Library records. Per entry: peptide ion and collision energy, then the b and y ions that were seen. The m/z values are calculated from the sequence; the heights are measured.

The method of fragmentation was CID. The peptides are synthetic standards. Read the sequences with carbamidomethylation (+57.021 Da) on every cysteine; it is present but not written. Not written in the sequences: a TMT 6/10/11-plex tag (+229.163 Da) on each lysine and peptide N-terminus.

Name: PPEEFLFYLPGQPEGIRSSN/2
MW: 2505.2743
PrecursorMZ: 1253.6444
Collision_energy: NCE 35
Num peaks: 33
463.226 2 y4+
553.318 25 b3+
571.283 2 y11++
633.331 15 y6+
682.361 37 b4+
762.374 1 y7+
782.891 1 y14++
829.429 38 b5+
859.427 23 y8+
912.968 1 y16++
942.513 53 b6+
977.489 2 y17++
987.485 2 y9+
1042.010 2 y18++
1044.507 12 y10+
1089.582 77 b7+
1090.537 100 y19++
1100.586 11 b17++
1141.560 76 y11+
1187.618 5 b19++
1252.645 2 b8+
1254.644 19 y12+
1365.729 97 b9+
1417.707 13 y13+
1462.782 2 b10+
1519.803 4 b11+
1564.775 23 y14+
1647.862 13 b12+
1677.859 4 y15+
1824.928 4 y16+
1873.957 4 b14+
1930.979 1 b15+
1953.970 2 y17+

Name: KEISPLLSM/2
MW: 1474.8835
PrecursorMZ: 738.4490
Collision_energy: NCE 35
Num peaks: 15
237.090 2 y2+
350.174 2 y3+
458.797 13 b4++
507.323 4 b5++
560.311 10 y5+
563.865 75 b6++
587.428 3 b1+
620.407 100 b7++
647.343 4 y6+
663.924 86 b8++
716.471 9 b2+
829.555 11 b3+
916.587 25 b4+
1126.724 7 b6+
1239.808 4 b7+

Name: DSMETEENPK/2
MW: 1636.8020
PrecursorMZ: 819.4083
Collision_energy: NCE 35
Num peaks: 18
345.197 23 b1+
376.276 23 y1+
432.229 13 b2+
473.328 100 y2+
563.270 13 b3+
587.371 32 y3+
692.312 42 b4+
716.414 27 y4+
793.360 16 b5+
845.457 12 y5+
922.403 34 b6+
946.504 35 y6+
1051.445 49 b7+
1075.547 14 y7+
1165.488 74 b8+
1206.587 9 y8+
1262.541 3 b9+
1293.619 25 y9+

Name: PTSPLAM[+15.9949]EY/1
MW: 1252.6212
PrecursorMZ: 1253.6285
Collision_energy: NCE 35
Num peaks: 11
428.271 11 b2+
458.159 1 y3+
515.303 46 b3+
529.196 2 y4+
612.355 2 b4+
725.440 58 b5+
739.333 18 y6+
796.477 100 b6+
826.365 9 y7+
943.512 38 b7+
1072.555 96 b8+

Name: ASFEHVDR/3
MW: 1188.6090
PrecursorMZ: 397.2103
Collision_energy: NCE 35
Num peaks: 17
175.119 35 y1+
263.640 98 y4++
290.146 34 y2+
301.207 3 b1+
328.162 2 y5++
389.214 100 y3+
401.208 24 b5++
401.696 2 y6++
445.212 5 y7++
450.742 15 b6++
508.256 34 b7++
526.273 55 y4+
535.308 53 b3+
655.316 4 y5+
664.350 89 b4+
801.409 2 b5+
802.384 1 y6+